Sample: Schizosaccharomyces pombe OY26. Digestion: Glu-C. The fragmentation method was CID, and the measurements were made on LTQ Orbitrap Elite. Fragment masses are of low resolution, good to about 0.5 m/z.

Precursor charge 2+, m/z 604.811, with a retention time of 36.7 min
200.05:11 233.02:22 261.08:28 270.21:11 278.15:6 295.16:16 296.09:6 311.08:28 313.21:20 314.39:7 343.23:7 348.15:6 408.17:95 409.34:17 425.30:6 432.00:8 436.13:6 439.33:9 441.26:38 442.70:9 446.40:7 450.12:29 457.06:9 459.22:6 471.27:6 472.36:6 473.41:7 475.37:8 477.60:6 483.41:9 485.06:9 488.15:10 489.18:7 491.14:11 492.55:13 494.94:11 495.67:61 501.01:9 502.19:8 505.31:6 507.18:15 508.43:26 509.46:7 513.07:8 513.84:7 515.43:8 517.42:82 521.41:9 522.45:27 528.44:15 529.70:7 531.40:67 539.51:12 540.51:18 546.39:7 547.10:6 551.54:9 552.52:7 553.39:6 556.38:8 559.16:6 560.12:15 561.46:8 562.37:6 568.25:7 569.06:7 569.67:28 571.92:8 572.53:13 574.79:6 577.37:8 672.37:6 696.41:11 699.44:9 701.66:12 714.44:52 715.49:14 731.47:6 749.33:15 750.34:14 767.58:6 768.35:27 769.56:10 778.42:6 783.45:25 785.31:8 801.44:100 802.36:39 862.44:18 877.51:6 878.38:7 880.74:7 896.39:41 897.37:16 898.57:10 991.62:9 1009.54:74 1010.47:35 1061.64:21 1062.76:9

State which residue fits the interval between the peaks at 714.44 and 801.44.
Measured gap 87.00 versus residue mass 87.03: a match to serine (S).

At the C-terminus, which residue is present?
E = glutamate.

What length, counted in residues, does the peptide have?
11 residues long.

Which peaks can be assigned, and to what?
- 311.08: y2
- 408.17: y3
- 768.35: y7
- 896.39: y8
- 1009.54: y9
- 505.31: y9^2+
- 200.05: b2
- 313.21: b3
- 441.26: b4
- 528.44: b5
- 714.44: b7
- 801.44: b8
- 1061.64: b10
- 531.40: b10^2+
- 878.38: y8-18
- 295.16: b3-18
- 568.25: b6-17
- 696.41: b7-18
- 783.45: b8-18
- 409.34: y3 13C
- 715.49: b7 13C
- 802.36: b8 13C
- 897.37: y8 13C
- 1010.47: y9 13C
- 1062.76: b10 13C

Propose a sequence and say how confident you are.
{"AKIKSGESPYE": 0.99}

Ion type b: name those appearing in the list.
b2, b3, b4, b5, b7, b8 and b10.

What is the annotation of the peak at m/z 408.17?
m/z 408.17 is labelled y3, which refers to the last 3 residues (PYE), charge 1+.